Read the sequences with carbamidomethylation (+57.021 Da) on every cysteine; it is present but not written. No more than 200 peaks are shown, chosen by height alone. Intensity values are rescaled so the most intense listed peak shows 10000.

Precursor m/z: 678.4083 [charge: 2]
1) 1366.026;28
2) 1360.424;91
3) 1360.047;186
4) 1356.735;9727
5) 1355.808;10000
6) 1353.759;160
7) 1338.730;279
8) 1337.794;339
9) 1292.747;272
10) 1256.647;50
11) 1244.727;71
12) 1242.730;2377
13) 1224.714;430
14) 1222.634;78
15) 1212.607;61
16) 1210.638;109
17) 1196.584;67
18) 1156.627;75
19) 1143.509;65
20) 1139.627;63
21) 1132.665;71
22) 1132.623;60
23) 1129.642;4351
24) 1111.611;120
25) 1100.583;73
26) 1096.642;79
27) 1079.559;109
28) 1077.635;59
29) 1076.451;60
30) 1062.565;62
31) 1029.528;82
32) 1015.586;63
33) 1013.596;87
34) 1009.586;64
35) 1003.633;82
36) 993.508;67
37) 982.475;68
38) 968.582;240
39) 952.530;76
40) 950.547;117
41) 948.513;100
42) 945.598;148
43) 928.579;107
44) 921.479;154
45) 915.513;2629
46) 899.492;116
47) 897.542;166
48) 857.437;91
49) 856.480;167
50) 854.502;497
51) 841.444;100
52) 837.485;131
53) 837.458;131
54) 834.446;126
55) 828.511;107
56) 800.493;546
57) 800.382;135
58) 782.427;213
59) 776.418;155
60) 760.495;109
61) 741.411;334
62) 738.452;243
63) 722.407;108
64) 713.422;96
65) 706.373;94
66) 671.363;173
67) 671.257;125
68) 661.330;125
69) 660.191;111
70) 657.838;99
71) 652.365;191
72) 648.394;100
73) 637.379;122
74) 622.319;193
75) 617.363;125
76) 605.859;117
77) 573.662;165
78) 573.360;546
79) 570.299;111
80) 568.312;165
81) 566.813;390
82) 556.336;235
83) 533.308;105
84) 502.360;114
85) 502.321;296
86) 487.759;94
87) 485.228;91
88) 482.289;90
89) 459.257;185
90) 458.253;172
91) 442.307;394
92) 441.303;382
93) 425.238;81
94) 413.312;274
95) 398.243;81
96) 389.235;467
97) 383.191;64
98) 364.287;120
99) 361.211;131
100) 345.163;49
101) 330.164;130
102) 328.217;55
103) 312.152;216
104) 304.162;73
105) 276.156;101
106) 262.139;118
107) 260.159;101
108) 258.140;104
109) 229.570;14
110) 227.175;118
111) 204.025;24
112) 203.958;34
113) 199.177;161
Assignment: ILK(+86.04)DNLAILEK (90%)
Modifications: hydroxyisobutyrylation on K3 | Precursor mass error: -3.8 ppm | Matched intensity: 54% | Bond coverage: 8 of 10 | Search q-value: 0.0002 | Organism: Mus musculus | Order not shown by the fragments: N5-L6, E10-K11
Peak annotations: 1355.808 -> parent+, 1129.642 -> y9+, 915.513 -> y8+, 1242.730 -> y10+, 573.360 -> y5+, 800.493 -> y7+, 854.502 -> b7+, 389.235 -> y3+, 1224.714 -> y10-H2O+, 441.303 -> b3+, 502.321 -> y4+, 413.312 -> a3+, 556.336 -> b4+, 652.365 -> b5-H2O+, 458.253 -> y8++, 199.177 -> a2+, 837.485 -> b7-NH3+, 227.175 -> b2+, 950.547 -> b8-NH3+, 258.140 -> y2-H2O+, 276.156 -> y2+

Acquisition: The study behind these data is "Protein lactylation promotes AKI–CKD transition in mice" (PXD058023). Sample from Mus musculus. Kidney tissue ground in liquid nitrogen and lysed in 8 M urea with deacetylase inhibitors (NAM, TSA). Proteins reduced with DTT, alkylated with iodoacetamide and digested with trypsin. Lactyl-lysine peptides enriched, analysed by LC-MS/MS on a timsTOF Pro. Conditions of this sample: material: kidney. Proteins were proteolysed with trypsin. For these measurements the instrument was timsTOF Pro. The peak lists were processed by MaxQuant, which moves fragments of known charge to their 1+ m/z.